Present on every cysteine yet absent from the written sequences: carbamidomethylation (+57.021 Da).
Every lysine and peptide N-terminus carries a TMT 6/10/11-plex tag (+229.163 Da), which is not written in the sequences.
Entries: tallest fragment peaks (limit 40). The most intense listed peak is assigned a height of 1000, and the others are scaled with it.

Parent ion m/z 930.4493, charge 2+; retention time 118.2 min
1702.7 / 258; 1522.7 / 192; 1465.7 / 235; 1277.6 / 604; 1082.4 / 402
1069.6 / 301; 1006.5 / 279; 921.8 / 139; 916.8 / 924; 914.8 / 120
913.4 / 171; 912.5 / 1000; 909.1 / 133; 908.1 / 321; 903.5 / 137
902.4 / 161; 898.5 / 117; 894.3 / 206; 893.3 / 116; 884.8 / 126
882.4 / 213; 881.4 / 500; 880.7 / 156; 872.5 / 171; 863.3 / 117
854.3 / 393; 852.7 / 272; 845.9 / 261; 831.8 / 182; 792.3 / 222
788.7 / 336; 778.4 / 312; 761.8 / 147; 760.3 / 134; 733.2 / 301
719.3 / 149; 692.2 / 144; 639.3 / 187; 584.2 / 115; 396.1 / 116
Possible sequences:
1. GYCEDIDECLK 60%
Observed mass: 1858.884 Da
Assignments:
760.3 y4-H2O
778.4 y4
854.3 b5
893.3 y5
1006.5 y6
1082.4 b7

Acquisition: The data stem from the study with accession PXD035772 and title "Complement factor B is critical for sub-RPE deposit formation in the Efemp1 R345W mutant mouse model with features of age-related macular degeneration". Derived from Mus musculus. The enzyme used for digestion was trypsin. Instrument = Orbitrap Fusion Lumos; fragmentation = CID. Fragment m/z values are accurate only to about 0.5.